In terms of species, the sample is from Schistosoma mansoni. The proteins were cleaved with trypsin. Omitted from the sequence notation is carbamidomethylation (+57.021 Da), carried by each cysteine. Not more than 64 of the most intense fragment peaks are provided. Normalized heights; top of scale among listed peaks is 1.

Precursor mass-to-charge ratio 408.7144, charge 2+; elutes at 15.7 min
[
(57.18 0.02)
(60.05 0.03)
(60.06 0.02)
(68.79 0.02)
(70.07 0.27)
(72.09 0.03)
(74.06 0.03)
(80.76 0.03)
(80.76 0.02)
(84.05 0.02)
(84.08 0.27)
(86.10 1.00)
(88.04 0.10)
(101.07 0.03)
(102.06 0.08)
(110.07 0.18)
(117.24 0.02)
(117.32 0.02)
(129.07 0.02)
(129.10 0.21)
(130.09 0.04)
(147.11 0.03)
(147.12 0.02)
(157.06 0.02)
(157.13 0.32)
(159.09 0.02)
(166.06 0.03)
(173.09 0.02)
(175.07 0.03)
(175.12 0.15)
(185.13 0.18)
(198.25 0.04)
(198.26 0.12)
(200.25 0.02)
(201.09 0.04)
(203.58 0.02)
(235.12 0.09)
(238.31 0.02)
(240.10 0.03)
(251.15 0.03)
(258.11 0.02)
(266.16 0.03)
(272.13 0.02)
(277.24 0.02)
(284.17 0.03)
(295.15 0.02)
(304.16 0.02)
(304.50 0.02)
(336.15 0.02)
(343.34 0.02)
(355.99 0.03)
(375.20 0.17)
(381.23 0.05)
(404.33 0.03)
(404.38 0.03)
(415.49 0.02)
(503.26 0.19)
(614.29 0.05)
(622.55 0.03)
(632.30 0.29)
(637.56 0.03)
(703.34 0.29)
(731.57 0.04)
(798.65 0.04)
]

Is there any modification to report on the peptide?
No reportable modification.

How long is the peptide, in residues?
Residue count: 7.

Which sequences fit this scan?
LAEQAER
Posterior probability: 99%
Other possibilities: none

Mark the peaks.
{"immonium L/I": 86.10, "a2": 157.13, "y5": 632.30, "y6": 703.34, "y4": 503.26, "b2": 185.13, "y3": 375.20, "y1": 175.12, "immonium E": 102.06, "y5-H2O": 614.29, "internal AE": 201.09, "internal EQ-H2O": 240.10, "immonium Q": 101.07, "immonium E-H2O": 84.05, "y2": 304.16, "internal EQ": 258.11, "internal AE-CO": 173.09}